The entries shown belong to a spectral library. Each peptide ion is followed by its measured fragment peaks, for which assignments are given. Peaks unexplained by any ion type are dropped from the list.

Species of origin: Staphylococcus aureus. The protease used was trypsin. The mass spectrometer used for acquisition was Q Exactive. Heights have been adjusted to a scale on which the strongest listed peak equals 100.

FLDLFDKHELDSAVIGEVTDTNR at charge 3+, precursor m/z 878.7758
891.415|100% y8
1004.499|61% y9
1531.739|29% b13
376.186|24% b3
233.164|22% a2
606.283|20% y5
705.351|20% y6
834.394|19% y7
1103.567|18% y10
1630.808|16% b14
1513.726|12% b13-H2O
120.081|12% F immonium
390.209|11% y3
1503.739|11% a13
261.159|9% b2
1373.671|9% b11
505.235|6% y4
1460.698|6% b12
1442.694|6% b12-H2O
1602.804|6% a14
1376.664|5% y13
1261.642|5% y12
1145.558|5% b9
461.275|4% a4
1612.794|4% b14-H2O
998.499|4% b8-H2O
489.270|4% b4
229.118|4% internal-LD
1174.606|3% y11
1929.959|3% b17
175.119|3% y1
201.123|3% internal-VT
2374.147|3% y21
1114.541|3% b20-NH3++
636.339|3% b5
751.367|3% b6
1743.886|3% b15
1259.647|3% b10 iso1
1489.744|3% y14
1258.642|2% b10
P(correct): 0.99

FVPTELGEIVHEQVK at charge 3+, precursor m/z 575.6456
1038.556|100% y9
219.149|95% a2
1478.782|77% y13
120.081|68% F immonium
1151.640|64% y10
1381.730|64% y12
852.492|38% y7
328.150|33% internal-PTE
503.282|28% y4
627.297|27% internal-PTELGE
310.139|25% internal-PTE-H2O
1262.672|22% y11-H2O
199.107|20% internal-PT
247.144|20% b2
171.113|18% internal-LG
981.536|17% y8
441.234|17% internal-PTEL
231.097|15% internal-TE
181.097|12% internal-PT-H2O
494.235|12% internal-VHEQ
1460.770|10% y13-H2O
413.238|9% internal-LGEI
300.155|9% internal-ELG
147.112|9% y1
374.238|8% y3
246.181|8% y2
485.271|7% y4-H2O
344.181|7% internal-TEL
640.339|7% y5
129.102|7% y1-H2O
203.102|7% internal-TE-CO
187.071|6% internal-GE
395.167|5% internal-HEQ
370.208|5% y6++
1020.549|5% y9-H2O
356.229|5% y3-H2O
130.086|4% y1-NH3
P(correct): 0.99

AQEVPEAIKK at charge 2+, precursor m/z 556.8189
685.423|100% y6
913.534|65% y8
329.145|26% b3
784.492|26% y7
200.103|23% b2
183.076|11% b2-NH3
895.524|10% y8-H2O
298.139|10% internal-PEA
411.224|9% internal-PEAI
1023.581|8% y9-H2O
1024.566|8% y9-NH3
459.328|5% y4
275.207|5% y2
428.212|5% b4
388.292|4% y3
312.119|4% b3-NH3
400.219|3% a4
227.102|3% internal-PE
258.108|3% internal-QE
129.102|2% y1-H2O
357.177|2% internal-QEV
588.370|2% y5
147.113|2% y1
397.208|2% internal-VPEA
508.239|2% b5-NH3
667.413|1% y6-H2O
257.197|1% y2-H2O
838.423|1% b8
339.165|1% internal-QEV-H2O
343.216|1% y6++
P(correct): 0.99